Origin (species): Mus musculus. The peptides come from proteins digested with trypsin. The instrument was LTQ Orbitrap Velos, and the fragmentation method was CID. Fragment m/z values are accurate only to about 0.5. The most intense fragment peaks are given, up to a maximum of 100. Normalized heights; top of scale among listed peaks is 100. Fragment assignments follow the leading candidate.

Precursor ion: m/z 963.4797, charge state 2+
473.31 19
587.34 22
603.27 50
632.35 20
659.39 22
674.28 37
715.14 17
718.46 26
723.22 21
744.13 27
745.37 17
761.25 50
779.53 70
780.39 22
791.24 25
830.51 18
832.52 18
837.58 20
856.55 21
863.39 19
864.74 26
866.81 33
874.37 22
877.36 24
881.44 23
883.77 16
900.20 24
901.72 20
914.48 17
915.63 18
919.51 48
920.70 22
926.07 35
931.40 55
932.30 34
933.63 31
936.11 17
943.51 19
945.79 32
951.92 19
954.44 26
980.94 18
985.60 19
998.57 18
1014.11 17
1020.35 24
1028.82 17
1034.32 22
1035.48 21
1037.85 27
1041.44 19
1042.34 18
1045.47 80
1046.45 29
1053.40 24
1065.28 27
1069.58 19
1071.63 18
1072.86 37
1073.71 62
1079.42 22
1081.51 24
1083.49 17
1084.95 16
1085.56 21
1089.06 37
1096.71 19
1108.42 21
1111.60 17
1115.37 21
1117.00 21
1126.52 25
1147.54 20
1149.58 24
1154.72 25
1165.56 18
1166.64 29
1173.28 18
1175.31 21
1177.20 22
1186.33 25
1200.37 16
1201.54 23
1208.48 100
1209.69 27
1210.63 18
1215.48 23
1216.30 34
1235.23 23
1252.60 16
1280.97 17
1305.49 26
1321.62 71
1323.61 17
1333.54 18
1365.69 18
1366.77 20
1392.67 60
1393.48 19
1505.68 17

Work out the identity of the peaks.
603.27 -> y4 | 674.28 -> y5 | 761.25 -> y6 | 874.37 -> y7 | 931.40 -> y8 | 1045.47 -> y9 | 1208.48 -> y10 | 1321.62 -> y11 | 1392.67 -> y12 | 718.46 -> b7 | 881.44 -> b8 | 1165.56 -> b11 | 1252.60 -> b12 | 1323.61 -> b13 | 587.34 -> b6-H2O | 863.39 -> b8-H2O | 1147.54 -> b11-H2O | 1505.68 -> y13 or b15-H2O | 954.44 -> precursor-H2O^2 | 932.30 -> y8 iso1 | 1046.45 -> y9 iso1 | 1393.48 -> y12 iso1

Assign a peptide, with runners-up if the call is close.
TDGFLALYNGLSASLC[Nethylmaleimide]R (0.99)

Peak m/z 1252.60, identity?
m/z 1252.60 is due to b12, that is, the first 12 residues (TDGFLALYNGLS), charge 1+.

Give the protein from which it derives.
Mitochondrial dicarboxylate carrier (Slc25a10, Q9QZD8), residues 53 to 69.

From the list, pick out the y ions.
y4, y5, y6, y7, y8, y9, y10, y11 and y12.

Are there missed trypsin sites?
Missed cleavages: none.